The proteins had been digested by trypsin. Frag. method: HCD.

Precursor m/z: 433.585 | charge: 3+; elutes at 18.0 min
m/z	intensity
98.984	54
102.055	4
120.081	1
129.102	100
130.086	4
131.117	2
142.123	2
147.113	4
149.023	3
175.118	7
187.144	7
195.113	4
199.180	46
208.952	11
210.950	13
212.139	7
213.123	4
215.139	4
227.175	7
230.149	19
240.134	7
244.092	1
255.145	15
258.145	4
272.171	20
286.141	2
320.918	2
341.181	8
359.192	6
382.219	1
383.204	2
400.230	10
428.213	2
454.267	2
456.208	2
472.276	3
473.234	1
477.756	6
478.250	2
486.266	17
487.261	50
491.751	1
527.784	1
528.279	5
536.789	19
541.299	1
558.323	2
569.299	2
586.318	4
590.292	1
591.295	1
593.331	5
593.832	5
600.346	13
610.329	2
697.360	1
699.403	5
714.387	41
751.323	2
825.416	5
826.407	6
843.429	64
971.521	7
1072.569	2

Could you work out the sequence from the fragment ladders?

For precursor m/z 433.585 and charge 3+: neutral mass 1297.733 Da.

y series, read from the C-terminus, starting from water plus a proton (19.018):
y1 175.118: +156.100 = R
y2 272.171: +97.053 = P
y3 400.230: +128.059 = Q
y4 487.261: +87.031 = S
y5 600.346: +113.085 = L/I
y6 714.387: +114.041 = N
y7 843.429: +129.042 = E
y8 971.521: +128.092 = K
y9 1072.569: +101.048 = T
The gap from the last y ion to the whole peptide (MH+) is 226.17, which corresponds to a gap consistent with L/I + L/I

b series | from N-terminus | start H+ (1.007):
b2 227.175: +226.168 = a gap consistent with L/I + L/I
b ion 699.403: +472.228 = a gap, left open

These singly charged ions give only part of the sequence: <226.168>TKENLSQPR. L stands for leucine or isoleucine, which have the same mass.

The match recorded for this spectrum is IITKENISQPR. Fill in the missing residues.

II weighs 226.168, for the gap of 226.168.
The peptide's calculated mass is 1297.735 Da.

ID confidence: secure, 99%
Marked peaks: [(843.429, "y7"), (487.261, "y4"), (199.180, "a2"), (714.387, "y6"), (272.171, "y2"), (230.149, "internal TK"), (536.789, "y9(2+)"), (486.266, "y8(2+)"), (255.145, "y2-NH3"), (600.346, "y5"), (400.230, "y3"), (341.181, "internal TKE-H2O"), (240.134, "internal KE-H2O"), (212.139, "internal TK-H2O"), (971.521, "y8"), (175.118, "y1"), (227.175, "b2"), (187.144, "internal IT-CO"), (826.407, "y7-NH3"), (359.192, "internal TKE"), (477.756, "y8-NH3(2+)"), (593.832, "y10(2+) isotope"), (593.331, "y10(2+)"), (528.279, "y9-NH3(2+)"), (699.403, "b6"), (825.416, "y7-H2O"), (215.139, "internal IT"), (258.145, "internal KE"), (102.055, "immonium E"), (472.276, "internal ITKE"), (383.204, "y3-NH3"), (1072.569, "y9"), (473.234, "internal TKEN"), (697.360, "y6-NH3"), (527.784, "y9-H2O(2+)"), (244.092, "internal EN"), (382.219, "y3-H2O")]